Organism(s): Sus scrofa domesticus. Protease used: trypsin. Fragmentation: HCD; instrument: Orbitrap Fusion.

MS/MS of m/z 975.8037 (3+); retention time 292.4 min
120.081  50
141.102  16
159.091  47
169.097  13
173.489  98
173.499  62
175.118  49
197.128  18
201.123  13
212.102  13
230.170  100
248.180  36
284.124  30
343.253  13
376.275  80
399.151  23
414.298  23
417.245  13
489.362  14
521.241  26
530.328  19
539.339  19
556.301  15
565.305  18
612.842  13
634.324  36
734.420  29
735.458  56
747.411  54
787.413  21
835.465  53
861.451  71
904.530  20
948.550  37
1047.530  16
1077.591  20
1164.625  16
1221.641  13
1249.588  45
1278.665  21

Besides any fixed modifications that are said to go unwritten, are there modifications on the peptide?
Yes, this peptide has a TMT 6/10/11-plex tag on the N-terminus and carbamidomethylation on C2.

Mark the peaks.
175.118: y1
417.245: y3
530.328: y4
734.420: y6
835.465: y7
948.550: y8
1077.591: y9
1164.625: y10
1221.641: y11
1278.665: y12
521.241: b2
634.324: b3
747.411: b4
861.451: b5
1047.530: b6
1249.588: b8
141.102: int PA-CO
169.097: int PA
284.124: int DPA
399.151: int DPAD
120.081: F immonium
159.091: W immonium
230.170: whole tag

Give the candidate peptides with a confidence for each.
1) (tmt)-MC(cam)LLNWSDPADDGGSEITGFIIER (0.99)

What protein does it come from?
Titin (A0A480SN35), residues 9987 to 10010 (shared; other genes: 19).

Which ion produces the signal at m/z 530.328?
At m/z 530.328: y4, corresponding to the last 4 residues (IIER), charge 1+.